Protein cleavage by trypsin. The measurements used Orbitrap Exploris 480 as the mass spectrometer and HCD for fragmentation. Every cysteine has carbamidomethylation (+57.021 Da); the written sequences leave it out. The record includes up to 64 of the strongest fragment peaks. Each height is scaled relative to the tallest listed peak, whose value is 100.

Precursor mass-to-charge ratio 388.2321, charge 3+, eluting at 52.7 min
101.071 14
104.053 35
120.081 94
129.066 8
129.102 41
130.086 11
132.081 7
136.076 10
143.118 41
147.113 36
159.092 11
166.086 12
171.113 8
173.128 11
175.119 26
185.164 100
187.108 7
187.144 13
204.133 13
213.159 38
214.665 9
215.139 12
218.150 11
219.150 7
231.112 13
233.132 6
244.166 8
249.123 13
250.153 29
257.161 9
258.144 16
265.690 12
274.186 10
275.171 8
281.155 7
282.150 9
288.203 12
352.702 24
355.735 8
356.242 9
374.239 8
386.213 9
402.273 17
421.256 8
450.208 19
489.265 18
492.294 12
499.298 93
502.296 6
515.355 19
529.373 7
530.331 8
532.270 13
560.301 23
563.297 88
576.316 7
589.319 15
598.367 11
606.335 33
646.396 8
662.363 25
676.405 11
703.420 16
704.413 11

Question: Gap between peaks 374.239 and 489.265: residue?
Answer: The separation is 115.026, consistent with aspartate (D) at residue mass 115.027.

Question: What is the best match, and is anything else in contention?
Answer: LKTIFADVQK (99%)

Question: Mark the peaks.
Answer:
- Imm-Q, 101.071
- Imm-F, 120.081
- y1-H2O, 129.102
- y1-NH3, 130.086
- y1, 147.113
- y2-H2O, 257.161
- y2-NH3, 258.144
- y2, 275.171
- y3, 374.239
- y4, 489.265
- y5, 560.301

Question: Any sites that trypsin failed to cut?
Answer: Missed after K2; count 1.

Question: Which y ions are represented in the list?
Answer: y1, y2, y3, y4 and y5.

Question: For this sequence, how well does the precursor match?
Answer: The error is -1.1 ppm, given a calculated m/z of 388.2325.

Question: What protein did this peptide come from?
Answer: Peptidase M16 inactive domain protein (BILFYP9_03459, A0A6N2WHT5, Bacteroides intestinalis), residues 250 to 259 (not unique: other genes encoding it, 4).